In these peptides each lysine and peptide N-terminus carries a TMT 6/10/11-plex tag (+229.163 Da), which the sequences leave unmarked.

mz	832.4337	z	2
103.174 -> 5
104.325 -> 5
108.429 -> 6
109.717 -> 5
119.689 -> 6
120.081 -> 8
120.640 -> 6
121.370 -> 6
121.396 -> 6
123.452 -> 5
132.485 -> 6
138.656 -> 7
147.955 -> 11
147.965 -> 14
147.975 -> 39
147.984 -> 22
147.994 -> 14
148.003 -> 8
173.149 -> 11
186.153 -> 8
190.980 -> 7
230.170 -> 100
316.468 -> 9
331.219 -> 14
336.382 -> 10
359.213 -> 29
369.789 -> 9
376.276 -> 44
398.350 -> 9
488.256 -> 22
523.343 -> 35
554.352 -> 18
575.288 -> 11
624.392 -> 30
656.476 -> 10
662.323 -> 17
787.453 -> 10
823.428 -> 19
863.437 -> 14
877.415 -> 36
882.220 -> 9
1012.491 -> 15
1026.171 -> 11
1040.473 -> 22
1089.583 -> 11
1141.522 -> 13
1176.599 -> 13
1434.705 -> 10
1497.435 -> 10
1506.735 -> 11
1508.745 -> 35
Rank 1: EESSTNYTFK (0.99)
PTMs: only the fixed ones | Formula: C68[13C]8H116N14[15N]2O25 | Calculated mass: 1662.8507 Da | Explained intensity: 52% | Cleavages seen: 8 of 9 | Protein match: E3 SUMO-protein ligase RanBP2 (RANBP2, A0A8C0PI74) | Protein positions: 2605-2614
Interpreted peaks:
- 120.081: immonium F
- 230.170: cleaved tag
- 331.219: a1
- 359.213: b1
- 376.276: y1
- 488.256: b2
- 523.343: y2
- 575.288: b3
- 624.392: y3
- 662.323: b4
- 787.453: y4
- 823.428: prec-H2O 2+
- 877.415: b6
- 1040.473: b7
- 1089.583: y7
- 1141.522: b8

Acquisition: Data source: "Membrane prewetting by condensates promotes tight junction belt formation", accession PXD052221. Sample organism: Canis lupus familiaris. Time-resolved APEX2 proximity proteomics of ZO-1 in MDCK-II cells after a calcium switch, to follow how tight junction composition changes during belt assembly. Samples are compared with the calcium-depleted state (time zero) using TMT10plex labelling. Sample details: strain: MDCK-II. Protein digestion was performed with trypsin. The measurements were made on Orbitrap Fusion Lumos.